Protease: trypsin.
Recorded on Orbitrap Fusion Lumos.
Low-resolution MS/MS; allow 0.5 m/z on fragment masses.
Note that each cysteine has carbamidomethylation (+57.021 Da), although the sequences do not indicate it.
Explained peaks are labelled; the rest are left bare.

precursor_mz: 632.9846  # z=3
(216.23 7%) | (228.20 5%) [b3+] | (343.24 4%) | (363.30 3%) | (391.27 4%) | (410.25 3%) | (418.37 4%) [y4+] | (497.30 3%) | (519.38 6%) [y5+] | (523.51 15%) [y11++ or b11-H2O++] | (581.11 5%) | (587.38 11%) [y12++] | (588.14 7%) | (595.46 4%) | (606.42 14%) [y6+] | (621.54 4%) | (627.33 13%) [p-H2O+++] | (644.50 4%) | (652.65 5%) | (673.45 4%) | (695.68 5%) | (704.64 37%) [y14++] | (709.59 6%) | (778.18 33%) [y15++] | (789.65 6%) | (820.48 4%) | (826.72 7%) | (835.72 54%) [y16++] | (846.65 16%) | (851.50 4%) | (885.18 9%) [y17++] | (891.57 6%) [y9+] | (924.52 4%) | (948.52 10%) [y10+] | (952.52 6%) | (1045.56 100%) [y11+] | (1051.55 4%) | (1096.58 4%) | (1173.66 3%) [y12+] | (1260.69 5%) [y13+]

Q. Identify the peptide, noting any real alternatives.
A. GAVDFFSKPGGEVSTGVSR (confidence 99%)